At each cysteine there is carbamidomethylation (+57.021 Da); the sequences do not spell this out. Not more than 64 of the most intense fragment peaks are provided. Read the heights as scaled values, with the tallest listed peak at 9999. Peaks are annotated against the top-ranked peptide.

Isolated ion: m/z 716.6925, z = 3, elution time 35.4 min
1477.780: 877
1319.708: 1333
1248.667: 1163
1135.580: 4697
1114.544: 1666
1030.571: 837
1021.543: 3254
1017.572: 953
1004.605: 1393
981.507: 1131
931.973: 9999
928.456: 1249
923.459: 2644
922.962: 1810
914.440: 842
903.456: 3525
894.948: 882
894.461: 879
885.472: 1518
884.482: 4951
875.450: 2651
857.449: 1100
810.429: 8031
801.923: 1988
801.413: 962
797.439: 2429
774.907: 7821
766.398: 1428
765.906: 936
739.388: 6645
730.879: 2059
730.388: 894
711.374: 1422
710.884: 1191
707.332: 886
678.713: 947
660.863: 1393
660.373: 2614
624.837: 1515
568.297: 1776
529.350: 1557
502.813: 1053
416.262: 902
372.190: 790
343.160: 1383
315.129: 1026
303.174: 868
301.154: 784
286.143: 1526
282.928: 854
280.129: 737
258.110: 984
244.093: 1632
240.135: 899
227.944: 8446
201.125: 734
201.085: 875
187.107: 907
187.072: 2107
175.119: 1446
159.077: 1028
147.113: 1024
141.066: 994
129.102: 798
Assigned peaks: a2 = 159.077, y1 = 175.119, b2 = 187.072, GGE internal = 244.093, GEA internal = 258.110, b3 = 286.143, AAGT internal = 301.154, y2 = 303.174, GGEA internal = 315.129, b4 = 343.160, y3 = 416.262, y4 = 529.350, y9++ = 568.297, y10++ = 624.837, y12++ = 710.884, y13-H2O++ = 730.388, y13-NH3++ = 730.879, y13++ = 739.388, y14-H2O++ = 765.906, y14-NH3++ = 766.398, y14++ = 774.907, y6 = 797.439, y15-H2O++ = 801.413, y15-NH3++ = 801.923, y15++ = 810.429, y7 = 884.482, y17-H2O++ = 894.461, y17-NH3++ = 894.948, y17++ = 903.456, b19-H2O++ = 914.440, y18-H2O++ = 922.962, b19++ = 923.459, y18++ = 931.973, y19++ = 981.507, y8 = 1021.543, y9 = 1135.580, y10 = 1248.667, y11 = 1319.708, y13 = 1477.780
Putative peptide: ADVGGEAAGTAINHSHMLLQR (confident)
Mods: none | Elemental formula: C89H146N30O30S | Calculated monoisotopic mass: 2147.0542 Da | Protein: BTB/POZ domain-containing protein 17 (Btbd17, Q9DB72) | Residues: 32-52 | Protein's organism: Mus musculus | Residues the ladder does not order: A1-D2, G5-E6, H16-M17

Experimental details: The study covers Mus musculus and Heterocephalus glaber. Sample conditions: extract: in-gel tryptic digest. Enzyme: trypsin. Tandem mass spectra were obtained on Orbitrap Exploris 480 by means of HCD fragmentation.